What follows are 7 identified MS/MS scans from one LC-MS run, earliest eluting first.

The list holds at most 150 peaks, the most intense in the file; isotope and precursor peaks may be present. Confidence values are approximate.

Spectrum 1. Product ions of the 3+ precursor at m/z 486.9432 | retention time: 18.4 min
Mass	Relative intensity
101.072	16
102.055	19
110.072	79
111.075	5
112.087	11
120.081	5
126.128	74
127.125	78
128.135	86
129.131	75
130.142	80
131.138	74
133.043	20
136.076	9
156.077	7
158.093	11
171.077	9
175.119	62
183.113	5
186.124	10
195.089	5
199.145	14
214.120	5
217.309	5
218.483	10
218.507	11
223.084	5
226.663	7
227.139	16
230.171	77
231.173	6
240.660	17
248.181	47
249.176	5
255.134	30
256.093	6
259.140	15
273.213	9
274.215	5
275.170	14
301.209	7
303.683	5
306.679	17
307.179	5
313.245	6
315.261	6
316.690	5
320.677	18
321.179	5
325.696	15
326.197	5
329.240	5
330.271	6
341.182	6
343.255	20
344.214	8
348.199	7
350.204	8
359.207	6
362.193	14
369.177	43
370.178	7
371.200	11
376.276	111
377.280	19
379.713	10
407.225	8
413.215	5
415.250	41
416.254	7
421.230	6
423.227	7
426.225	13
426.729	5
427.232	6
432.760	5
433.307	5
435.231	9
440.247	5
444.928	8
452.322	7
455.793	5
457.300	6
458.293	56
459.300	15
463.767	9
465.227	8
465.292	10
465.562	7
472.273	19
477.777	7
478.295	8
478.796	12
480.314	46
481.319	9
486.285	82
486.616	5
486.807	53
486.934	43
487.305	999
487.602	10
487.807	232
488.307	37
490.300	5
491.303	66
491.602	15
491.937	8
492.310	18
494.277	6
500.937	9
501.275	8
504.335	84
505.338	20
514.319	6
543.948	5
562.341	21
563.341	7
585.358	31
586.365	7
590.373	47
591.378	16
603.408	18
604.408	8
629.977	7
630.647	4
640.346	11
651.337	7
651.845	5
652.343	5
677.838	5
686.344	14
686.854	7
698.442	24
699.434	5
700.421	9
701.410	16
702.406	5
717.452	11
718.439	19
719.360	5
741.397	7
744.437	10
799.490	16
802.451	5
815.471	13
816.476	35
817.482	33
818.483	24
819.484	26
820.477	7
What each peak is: immonium Q (101.072); immonium H (110.072); immonium H M+1 (111.075); tag reporter (126.128); tag reporter (127.125); tag reporter (128.135); tag reporter (129.131); tag reporter (130.142); tag reporter (131.138); immonium C(cam) (133.043); whole tag (230.171); whole tag M+1 (231.173); b_2²⁺ (240.660); a_1 (315.261); b_3²⁺ (320.677); b_3²⁺ M+1 (321.179); b_1 (343.255); b_4-H2O²⁺ (362.193); b_4²⁺ (371.200); y_1 (376.276); y_1 M+1 (377.280); b_5-H2O²⁺ (426.225); b_5-H2O²⁺ M+1 (426.729); b_5-H2O²⁺ M+2 (427.232); b_5²⁺ (435.231); a_2 (452.322); b_2 (480.314); b_2 M+1 (481.319); y_2 (491.303); y_2 M+1 (492.310); y_3 (590.373); y_3 M+1 (591.378); b_3 (640.346); y_4-H2O (700.421); y_4-NH3 (701.410); y_4 (718.439); b_4 (741.397); y_5-NH3 (802.451); y_5 (819.484)
Best hit: (+229.16)-LHC(+57.02)TQVDK(+229.16)
ID confidence: very high
Modified residues: a TMT 6/10/11-plex tag on the N-terminus, carbamidomethylation on C3 and a TMT 6/10/11-plex tag on K8
Calculated monoisotopic mass: 1457.8066 Da
Order taken from the database: none

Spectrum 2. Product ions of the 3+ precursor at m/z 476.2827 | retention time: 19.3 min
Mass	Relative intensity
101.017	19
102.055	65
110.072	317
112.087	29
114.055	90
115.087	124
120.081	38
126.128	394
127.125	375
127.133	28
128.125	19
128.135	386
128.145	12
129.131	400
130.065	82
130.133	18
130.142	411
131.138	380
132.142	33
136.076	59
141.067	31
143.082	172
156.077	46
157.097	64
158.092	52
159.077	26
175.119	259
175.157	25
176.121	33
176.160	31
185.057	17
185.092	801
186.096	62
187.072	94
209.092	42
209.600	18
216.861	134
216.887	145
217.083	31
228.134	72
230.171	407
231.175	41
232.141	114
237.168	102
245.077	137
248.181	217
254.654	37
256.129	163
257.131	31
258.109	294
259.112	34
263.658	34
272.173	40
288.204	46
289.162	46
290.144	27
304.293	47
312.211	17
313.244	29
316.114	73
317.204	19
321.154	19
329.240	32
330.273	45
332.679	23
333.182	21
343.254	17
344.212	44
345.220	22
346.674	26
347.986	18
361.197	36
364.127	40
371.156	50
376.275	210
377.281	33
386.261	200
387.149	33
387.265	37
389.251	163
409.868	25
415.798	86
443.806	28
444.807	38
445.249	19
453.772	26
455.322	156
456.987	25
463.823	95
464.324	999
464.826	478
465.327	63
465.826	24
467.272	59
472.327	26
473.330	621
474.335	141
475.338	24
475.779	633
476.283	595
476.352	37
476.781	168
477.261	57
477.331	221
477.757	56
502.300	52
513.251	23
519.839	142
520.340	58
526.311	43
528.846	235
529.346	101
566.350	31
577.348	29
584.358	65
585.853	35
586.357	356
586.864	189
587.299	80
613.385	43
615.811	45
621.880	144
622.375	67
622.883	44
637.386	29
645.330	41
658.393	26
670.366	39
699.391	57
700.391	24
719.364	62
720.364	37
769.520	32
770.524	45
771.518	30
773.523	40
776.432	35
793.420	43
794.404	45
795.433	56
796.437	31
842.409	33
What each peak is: immonium E (102.055); b_1 (114.055); internal AA-CO (115.087); tag reporter (126.128); tag reporter (127.125); tag reporter (127.133); tag reporter (128.125); tag reporter (128.135); tag reporter (129.131); tag reporter (130.133); tag reporter (130.142); tag reporter (131.138); tag reporter M+1 (132.142); internal AA (143.082); a_2 (157.097); internal AD-CO (159.077); b_2 (185.092); b_2 M+1 (186.096); internal AD (187.072); internal DE-CO (217.083); a_3 (228.134); whole tag (230.171); whole tag M+1 (231.175); y_2²⁺ (237.168); internal DE (245.077); b_3 (256.129); b_3 M+1 (257.131); internal AAD (258.109); internal AAD M+1 (259.112); internal ADE (316.114); b_4 (371.156); y_1 (376.275); y_1 M+1 (377.281); internal AADE (387.149); y_3²⁺ (415.798); y_2-H2O (455.322); y_4²⁺ (464.324); y_4²⁺ M+1 (464.826); y_4²⁺ M+2 (465.327); y_4²⁺ M+3 (465.826); y_2 (473.330); y_2 M+1 (474.335); y_2 M+2 (475.338); precursor³⁺ (476.283); y_5-H2O²⁺ (519.839); y_5-H2O²⁺ M+1 (520.340); y_5²⁺ (528.846); y_5²⁺ M+1 (529.346); internal EPK(+229.16)-H2O (566.350); internal EPK(+229.16) (584.358); y_6²⁺ (586.357); y_6²⁺ M+1 (586.864); y_7²⁺ (621.880); internal DEPK(+229.16) (699.391); internal DEPK(+229.16) M+1 (700.391)
Best hit: (+42.01)-AAADEPK(+229.16)PK(+229.16)
ID confidence: very high
Modified residues: acetylation on the N-terminus, a TMT 6/10/11-plex tag on K7 and a TMT 6/10/11-plex tag on K9
Calculated monoisotopic mass: 1425.8233 Da
Organism: Rattus norvegicus
Order taken from the database: none

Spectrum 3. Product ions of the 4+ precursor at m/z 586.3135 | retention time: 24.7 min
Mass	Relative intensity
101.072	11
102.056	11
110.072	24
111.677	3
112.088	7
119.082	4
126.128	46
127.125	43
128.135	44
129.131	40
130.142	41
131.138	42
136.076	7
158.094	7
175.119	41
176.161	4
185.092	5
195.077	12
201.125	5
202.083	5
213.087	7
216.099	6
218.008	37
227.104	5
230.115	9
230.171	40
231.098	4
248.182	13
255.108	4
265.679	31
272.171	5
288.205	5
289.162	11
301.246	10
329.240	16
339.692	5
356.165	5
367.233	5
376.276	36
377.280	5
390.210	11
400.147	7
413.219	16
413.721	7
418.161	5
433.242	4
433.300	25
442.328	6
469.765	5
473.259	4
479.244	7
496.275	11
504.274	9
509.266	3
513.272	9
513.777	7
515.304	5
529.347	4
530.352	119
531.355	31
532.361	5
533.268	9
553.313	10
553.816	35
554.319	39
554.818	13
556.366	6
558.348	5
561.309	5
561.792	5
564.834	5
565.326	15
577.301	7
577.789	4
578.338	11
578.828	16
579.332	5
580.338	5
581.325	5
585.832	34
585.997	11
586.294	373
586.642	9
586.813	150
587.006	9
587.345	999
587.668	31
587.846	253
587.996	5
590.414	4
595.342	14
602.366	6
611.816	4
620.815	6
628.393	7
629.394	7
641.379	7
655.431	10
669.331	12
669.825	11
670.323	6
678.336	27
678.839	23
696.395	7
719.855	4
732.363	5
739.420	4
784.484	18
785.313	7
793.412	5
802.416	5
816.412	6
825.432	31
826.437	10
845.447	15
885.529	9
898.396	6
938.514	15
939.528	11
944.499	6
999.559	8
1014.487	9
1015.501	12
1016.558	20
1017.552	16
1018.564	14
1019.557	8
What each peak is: immonium Q (101.072); immonium E (102.056); immonium H (110.072); tag reporter (126.128); tag reporter (127.125); tag reporter (128.135); tag reporter (129.131); tag reporter (130.142); tag reporter (131.138); whole tag (230.171); y_3²⁺ (265.679); b_4-H2O²⁺ (339.692); b_1 (367.233); y_1 (376.276); y_1 M+1 (377.280); b_5²⁺ (413.219); b_5²⁺ M+1 (413.721); internal SNTD (418.161); y_2 (433.300); b_6²⁺ (469.765); b_2 (496.275); b_7-H2O²⁺ (504.274); b_7²⁺ (513.272); b_7²⁺ M+1 (513.777); y_3 (530.352); y_3 M+1 (531.355); y_3 M+2 (532.361); b_8-NH3²⁺ (561.792); b_3 (595.342); b_9-H2O²⁺ (611.816); b_9²⁺ (620.815); y_4-NH3 (641.379); b_10-H2O²⁺ (669.331); b_10²⁺ (678.336); b_10²⁺ M+1 (678.839); b_4 (696.395); b_5 (825.432); b_5 M+1 (826.437); b_6 (938.514)
Best hit: (+229.16)-HEVTEISNTDVETQPGK(+229.16)
ID confidence: very high
Modified residues: a TMT 6/10/11-plex tag on the N-terminus and a TMT 6/10/11-plex tag on K17
Calculated monoisotopic mass: 2341.2167 Da
Organism: Rattus norvegicus
Order taken from the database: N8-T9, V11-Q14

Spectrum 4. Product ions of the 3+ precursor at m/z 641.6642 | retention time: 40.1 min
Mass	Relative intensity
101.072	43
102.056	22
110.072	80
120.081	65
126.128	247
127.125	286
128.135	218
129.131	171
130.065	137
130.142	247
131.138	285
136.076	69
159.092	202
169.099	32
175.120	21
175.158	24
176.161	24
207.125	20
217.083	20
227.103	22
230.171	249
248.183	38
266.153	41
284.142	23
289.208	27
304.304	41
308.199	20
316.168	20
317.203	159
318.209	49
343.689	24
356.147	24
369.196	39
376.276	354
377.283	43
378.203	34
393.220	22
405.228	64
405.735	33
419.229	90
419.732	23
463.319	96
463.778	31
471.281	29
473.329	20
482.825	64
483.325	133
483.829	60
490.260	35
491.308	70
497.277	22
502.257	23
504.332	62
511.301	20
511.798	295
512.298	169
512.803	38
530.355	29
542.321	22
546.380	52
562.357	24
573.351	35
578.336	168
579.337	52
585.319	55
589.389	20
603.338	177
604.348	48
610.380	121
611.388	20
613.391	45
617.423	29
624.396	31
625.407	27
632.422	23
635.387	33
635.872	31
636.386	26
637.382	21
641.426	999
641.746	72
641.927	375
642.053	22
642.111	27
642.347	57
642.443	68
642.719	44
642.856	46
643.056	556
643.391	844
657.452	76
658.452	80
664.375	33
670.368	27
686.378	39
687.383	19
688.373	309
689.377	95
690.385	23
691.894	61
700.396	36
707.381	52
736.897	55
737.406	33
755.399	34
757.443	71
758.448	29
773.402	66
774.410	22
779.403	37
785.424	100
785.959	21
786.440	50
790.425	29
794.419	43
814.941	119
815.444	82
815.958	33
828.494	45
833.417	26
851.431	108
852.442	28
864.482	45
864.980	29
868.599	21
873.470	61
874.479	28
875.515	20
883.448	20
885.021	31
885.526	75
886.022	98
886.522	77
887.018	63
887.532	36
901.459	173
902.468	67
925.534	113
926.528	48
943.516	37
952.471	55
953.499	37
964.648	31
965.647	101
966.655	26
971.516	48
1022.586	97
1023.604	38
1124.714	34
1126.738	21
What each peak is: immonium E (102.056); tag reporter (126.128); tag reporter (127.125); tag reporter (128.135); tag reporter (129.131); tag reporter (130.142); tag reporter (131.138); immonium W (159.092); whole tag (230.171); y_1 (376.276); y_1 M+1 (377.283); y_2 (491.308); b_3 (573.351); y_3 (578.336); y_3 M+1 (579.337); b_4-H2O (670.368); b_4 (688.373); b_4 M+1 (689.377); b_4 M+2 (690.385); y_4 (707.381); b_5 (785.424); y_5 (794.419); y_6-H2O (833.417); y_6 (851.431); a_6 (943.516); y_7 (952.471); b_6-H2O (953.499); b_6 (971.516)
Best hit: (+229.16)-TLEDPWTGSESDK(+229.16)
ID confidence: very high
Modified residues: a TMT 6/10/11-plex tag on the N-terminus and a TMT 6/10/11-plex tag on K13
Calculated monoisotopic mass: 1921.9675 Da
Organism: Rattus norvegicus
Order taken from the database: T1-E3

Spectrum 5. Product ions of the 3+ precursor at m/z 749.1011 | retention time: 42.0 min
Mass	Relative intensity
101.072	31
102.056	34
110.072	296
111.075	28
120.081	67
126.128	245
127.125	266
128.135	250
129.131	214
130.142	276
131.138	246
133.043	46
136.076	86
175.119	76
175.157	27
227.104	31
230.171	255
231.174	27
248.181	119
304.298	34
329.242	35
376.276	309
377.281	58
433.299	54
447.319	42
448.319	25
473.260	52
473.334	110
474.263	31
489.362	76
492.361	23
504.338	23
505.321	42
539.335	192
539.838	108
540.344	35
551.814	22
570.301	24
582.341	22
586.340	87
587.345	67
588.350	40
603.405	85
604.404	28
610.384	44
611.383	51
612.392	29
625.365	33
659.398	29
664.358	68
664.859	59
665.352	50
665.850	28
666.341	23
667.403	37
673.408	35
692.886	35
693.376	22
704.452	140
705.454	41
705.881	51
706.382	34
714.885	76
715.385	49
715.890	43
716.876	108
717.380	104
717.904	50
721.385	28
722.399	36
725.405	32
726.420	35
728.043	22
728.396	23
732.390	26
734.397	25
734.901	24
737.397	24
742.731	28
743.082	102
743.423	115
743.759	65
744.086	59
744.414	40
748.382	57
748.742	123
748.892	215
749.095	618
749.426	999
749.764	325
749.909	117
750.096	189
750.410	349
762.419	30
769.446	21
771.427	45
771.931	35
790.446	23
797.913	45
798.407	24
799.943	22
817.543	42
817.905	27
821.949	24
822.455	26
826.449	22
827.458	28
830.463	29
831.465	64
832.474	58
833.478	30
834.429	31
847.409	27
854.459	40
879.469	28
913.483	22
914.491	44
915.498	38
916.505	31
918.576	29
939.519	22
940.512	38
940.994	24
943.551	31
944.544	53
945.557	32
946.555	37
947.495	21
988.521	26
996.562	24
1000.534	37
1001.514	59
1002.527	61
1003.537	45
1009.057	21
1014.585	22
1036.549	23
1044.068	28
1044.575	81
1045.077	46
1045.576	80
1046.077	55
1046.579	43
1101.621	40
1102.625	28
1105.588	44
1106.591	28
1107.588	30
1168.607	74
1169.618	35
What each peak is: immonium E (102.056); tag reporter (126.128); tag reporter (127.125); tag reporter (128.135); tag reporter (129.131); tag reporter (130.142); tag reporter (131.138); whole tag (230.171); whole tag M+1 (231.174); y_1 (376.276); y_1 M+1 (377.281); y_2 (489.362); y_3 (603.405); y_3 M+1 (604.404); b_10²⁺ (664.358); b_10²⁺ M+1 (664.859); y_4 (704.452); y_4 M+1 (705.454); b_11-H2O²⁺ (705.881); b_11-H2O²⁺ M+1 (706.382); b_11²⁺ (714.885); b_11²⁺ M+1 (715.385); b_11²⁺ M+2 (715.890); b_12-H2O²⁺ (762.419); b_12²⁺ (771.427); b_12²⁺ M+1 (771.931); y_5 (817.543); b_13²⁺ (821.949); b_13²⁺ M+1 (822.455); y_6 (918.576); b_7-H2O (996.562); b_7 (1014.585); b_8 (1101.621); b_8 M+1 (1102.625)
Best hit: (+229.16)-LRLESEGSPETLTNLK(+229.16)
ID confidence: very high
Modified residues: a TMT 6/10/11-plex tag on the N-terminus and a TMT 6/10/11-plex tag on K16
Calculated monoisotopic mass: 2244.2731 Da
Organism: Rattus norvegicus
Order taken from the database: L1-G7, P9-E10

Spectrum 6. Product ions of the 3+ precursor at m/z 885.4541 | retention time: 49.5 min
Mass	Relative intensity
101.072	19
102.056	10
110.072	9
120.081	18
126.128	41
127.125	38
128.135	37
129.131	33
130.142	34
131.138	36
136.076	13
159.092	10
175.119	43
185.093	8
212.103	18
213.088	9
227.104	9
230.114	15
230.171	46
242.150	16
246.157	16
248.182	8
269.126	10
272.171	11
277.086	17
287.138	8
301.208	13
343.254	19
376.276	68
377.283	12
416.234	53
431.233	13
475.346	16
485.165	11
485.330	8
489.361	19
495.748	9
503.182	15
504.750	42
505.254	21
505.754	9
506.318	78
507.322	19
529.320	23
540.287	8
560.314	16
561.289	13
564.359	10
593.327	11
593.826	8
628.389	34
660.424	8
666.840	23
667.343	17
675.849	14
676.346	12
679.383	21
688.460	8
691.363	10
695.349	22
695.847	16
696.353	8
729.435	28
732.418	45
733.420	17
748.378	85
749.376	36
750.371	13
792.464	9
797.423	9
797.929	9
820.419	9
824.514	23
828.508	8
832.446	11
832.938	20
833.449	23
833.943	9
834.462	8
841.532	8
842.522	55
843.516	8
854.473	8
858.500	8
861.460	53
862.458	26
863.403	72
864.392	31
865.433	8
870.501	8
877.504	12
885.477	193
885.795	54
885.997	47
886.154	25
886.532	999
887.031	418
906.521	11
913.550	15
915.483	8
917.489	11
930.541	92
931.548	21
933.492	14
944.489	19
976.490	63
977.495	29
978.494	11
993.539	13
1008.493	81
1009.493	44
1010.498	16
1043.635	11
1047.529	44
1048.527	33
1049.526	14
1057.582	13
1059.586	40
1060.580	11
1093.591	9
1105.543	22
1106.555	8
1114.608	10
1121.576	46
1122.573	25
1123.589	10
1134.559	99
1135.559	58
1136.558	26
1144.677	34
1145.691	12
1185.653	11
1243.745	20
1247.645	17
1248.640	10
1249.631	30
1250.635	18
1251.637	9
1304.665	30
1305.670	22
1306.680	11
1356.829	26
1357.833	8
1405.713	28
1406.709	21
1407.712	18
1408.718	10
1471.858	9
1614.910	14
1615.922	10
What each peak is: immonium Q (101.072); immonium E (102.056); tag reporter (126.128); tag reporter (127.125); tag reporter (128.135); tag reporter (129.131); tag reporter (130.142); tag reporter (131.138); immonium Y (136.076); y_1 (175.119); whole tag (230.171); y_2 (246.157); internal QTG-H2O (269.126); internal QTG (287.138); b_1 (343.254); internal PEEM(+15.99) (503.182); b_2 (506.318); b_2 M+1 (507.322); y_5 (560.314); y_6 (691.363); b_4 (732.418); b_4 M+1 (733.420); y_7 (748.378); y_7 M+1 (749.376); b_5 (861.460); b_5 M+1 (862.458); y_8 (863.403); b_6-CH4SO (944.489); y_9 (976.490); y_9 M+1 (977.495); y_9 M+2 (978.494); b_6 (1008.493); b_6 M+1 (1009.493); b_6 M+2 (1010.498); y_10 (1047.529); y_10 M+1 (1048.527); y_10 M+2 (1049.526); b_7-CH4SO (1057.582); b_7 (1121.576); b_7 M+1 (1122.573); y_11 (1134.559); y_11 M+1 (1135.559); y_11 M+2 (1136.558); y_12 (1247.645); y_12 M+1 (1248.640); b_8 (1249.631); b_8 M+1 (1250.635); b_8 M+2 (1251.637); y_13 (1304.665); y_13 M+1 (1305.670); y_13 M+2 (1306.680); y_14 (1405.713); y_14 M+1 (1406.709); y_14 M+2 (1407.712); y_14 M+3 (1408.718)
Best hit: (+229.16)-IYPEEM(+15.99)IQTGISAIDGMNSIAR
ID confidence: very high
Modified residues: a TMT 6/10/11-plex tag on the N-terminus and oxidation on M6
Calculated monoisotopic mass: 2653.3294 Da
Organism: Rattus norvegicus
Order taken from the database: P3-E4, N18-I20

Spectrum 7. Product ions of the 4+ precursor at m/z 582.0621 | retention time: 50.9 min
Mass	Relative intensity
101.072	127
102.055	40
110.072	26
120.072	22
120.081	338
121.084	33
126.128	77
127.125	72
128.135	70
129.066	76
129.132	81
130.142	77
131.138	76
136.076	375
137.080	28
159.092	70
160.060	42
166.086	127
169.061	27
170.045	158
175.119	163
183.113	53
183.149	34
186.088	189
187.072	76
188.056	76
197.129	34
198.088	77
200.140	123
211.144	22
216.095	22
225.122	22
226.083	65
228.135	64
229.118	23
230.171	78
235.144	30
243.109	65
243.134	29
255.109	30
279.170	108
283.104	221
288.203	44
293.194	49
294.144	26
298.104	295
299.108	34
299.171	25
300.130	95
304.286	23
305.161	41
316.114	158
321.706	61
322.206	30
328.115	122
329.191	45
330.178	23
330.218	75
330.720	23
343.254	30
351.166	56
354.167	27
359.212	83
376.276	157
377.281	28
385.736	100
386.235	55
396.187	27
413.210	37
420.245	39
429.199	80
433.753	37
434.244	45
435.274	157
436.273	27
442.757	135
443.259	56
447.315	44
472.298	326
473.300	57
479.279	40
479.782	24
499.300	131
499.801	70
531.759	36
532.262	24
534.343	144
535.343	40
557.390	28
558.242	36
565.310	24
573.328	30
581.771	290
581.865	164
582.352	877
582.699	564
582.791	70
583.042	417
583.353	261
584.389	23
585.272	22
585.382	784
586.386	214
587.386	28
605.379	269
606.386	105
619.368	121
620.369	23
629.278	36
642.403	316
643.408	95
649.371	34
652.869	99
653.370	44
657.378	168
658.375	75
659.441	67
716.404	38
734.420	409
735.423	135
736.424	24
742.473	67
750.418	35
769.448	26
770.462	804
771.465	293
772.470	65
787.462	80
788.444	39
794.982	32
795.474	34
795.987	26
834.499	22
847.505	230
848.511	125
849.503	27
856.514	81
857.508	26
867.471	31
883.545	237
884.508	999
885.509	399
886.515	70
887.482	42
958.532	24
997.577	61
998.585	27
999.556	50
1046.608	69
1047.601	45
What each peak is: immonium E (102.055); immonium F (120.081); immonium F M+1 (121.084); tag reporter (126.128); tag reporter (127.125); tag reporter (128.135); tag reporter (129.132); tag reporter (130.142); tag reporter (131.138); immonium Y (136.076); immonium Y M+1 (137.080); immonium W (159.092); whole tag (230.171); b_1 (343.254); y_1 (376.276); y_1 M+1 (377.281); y_2 (447.315); b_2 (472.298); b_2 M+1 (473.300); y_3 (534.343); y_3 M+1 (535.343); b_3 (619.368); b_3 M+1 (620.369); y_4 (649.371); y_5 (750.418); b_5-H2O (769.448); b_5 (787.462); a_6 (856.514); b_6 (884.508); b_6 M+1 (885.509); b_6 M+2 (886.515)
Best hit: (+229.16)-LEFPAPYWDNITDSAK(+229.16)
ID confidence: very high
Modified residues: a TMT 6/10/11-plex tag on the N-terminus and a TMT 6/10/11-plex tag on K16
Calculated monoisotopic mass: 2324.2094 Da
Order taken from the database: P4-A5, Y7-I11

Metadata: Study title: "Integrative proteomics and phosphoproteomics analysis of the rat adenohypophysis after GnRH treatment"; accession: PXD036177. The sample was prepared from Rattus norvegicus. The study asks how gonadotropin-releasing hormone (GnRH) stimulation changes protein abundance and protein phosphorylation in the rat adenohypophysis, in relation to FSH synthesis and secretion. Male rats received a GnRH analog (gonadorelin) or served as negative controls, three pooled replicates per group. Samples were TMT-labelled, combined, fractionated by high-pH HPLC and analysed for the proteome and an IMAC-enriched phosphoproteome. Conditions of this sample: material: adenohypophysis; multiplexed conditions: negative control and GnRH (gonadorelin) treated. Proteolysis was carried out with trypsin. Note that the data were acquired on Q Exactive HF with HCD fragmentation.